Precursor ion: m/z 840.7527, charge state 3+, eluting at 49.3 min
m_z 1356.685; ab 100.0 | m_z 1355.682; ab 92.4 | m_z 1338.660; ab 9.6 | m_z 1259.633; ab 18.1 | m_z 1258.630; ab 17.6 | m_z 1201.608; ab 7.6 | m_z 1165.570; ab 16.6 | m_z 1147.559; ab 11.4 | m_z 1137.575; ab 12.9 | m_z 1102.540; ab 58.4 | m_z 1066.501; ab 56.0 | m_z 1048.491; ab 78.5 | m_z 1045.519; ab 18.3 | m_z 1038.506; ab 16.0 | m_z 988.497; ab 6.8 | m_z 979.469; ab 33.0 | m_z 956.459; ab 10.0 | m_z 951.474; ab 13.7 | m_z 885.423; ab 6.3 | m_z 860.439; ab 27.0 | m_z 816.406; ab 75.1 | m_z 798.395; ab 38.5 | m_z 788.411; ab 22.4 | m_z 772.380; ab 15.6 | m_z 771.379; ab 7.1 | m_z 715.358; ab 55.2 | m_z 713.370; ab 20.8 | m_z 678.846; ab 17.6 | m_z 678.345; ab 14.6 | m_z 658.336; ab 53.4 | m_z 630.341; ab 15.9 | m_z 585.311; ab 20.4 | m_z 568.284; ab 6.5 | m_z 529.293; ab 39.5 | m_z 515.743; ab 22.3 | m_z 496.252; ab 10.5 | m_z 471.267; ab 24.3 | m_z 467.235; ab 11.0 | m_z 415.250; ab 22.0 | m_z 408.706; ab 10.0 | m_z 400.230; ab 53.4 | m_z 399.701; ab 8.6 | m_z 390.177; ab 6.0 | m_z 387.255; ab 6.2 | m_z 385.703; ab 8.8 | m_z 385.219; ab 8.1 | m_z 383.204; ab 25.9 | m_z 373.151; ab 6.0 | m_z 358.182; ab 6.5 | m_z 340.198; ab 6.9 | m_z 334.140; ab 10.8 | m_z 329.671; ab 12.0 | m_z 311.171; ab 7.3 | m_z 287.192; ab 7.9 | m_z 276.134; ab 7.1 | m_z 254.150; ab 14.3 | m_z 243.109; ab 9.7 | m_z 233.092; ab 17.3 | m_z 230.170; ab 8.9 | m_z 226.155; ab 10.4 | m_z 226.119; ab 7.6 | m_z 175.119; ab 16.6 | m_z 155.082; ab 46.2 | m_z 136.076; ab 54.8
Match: (+229.16)-GQNEGTYSVPGVGGQFQNAPQR
Reliability: almost certain, 99%
PTMs: a TMT 6/10/11-plex tag on the N-terminus
Calculated monoisotopic mass: 2519.2356 Da
Precursor mass error: +0.3 ppm
Cleavages seen: 20 of 21
Source protein: Baramicin A1 (BaraA1, C0HLZ9)
Species: Drosophila melanogaster
Measured neutral mass: 2519.236 Da
Peak annotations: {"imm. Y": 136.076, "internal PG": 155.082, "y(1)": 175.119, "internal PQ": 226.119, "intact tag": 230.170, "internal QN": 243.109, "internal VPG": 254.150, "internal QF": 276.134, "b(1)": 287.192, "internal PGVG": 311.171, "y(3)-NH3": 383.204, "a(2)": 387.255, "internal FQN": 390.177, "y(3)": 400.230, "b(2)": 415.250, "y(4)": 471.267, "internal PGVGGQ": 496.252, "b(3)": 529.293, "y(5)-NH3": 568.284, "y(5)": 585.311, "a(4)": 630.341, "b(4)": 658.336, "y(13)++": 678.345, "y(13)++ isotope": 678.846, "y(6)": 713.370, "b(5)": 715.358, "a(6)": 788.411, "b(6)-H2O": 798.395, "b(6)": 816.406, "y(7)": 860.439, "a(7)": 951.474, "b(7)": 979.469, "y(8)": 988.497, "a(8)": 1038.506, "y(9)": 1045.519, "b(8)-H2O": 1048.491, "b(8)": 1066.501, "y(10)": 1102.540, "a(9)": 1137.575, "b(9)-H2O": 1147.559, "b(9)": 1165.570, "y(11)": 1201.608, "y(12)": 1258.630, "y(12) isotope": 1259.633, "y(13)-NH3": 1338.660, "y(13)": 1355.682, "y(13) isotope": 1356.685}

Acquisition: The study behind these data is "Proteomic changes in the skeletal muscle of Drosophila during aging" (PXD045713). The origin of the sample is Drosophila melanogaster. The sample: run type: fraction series; strain: w1118; material: thorax (skeletal muscle), male; mixed conditions: age 1 week and 8 weeks; fraction: 11. Proteins were cut into peptides with trypsin. Instrument: Orbitrap Fusion (fragmentation by HCD).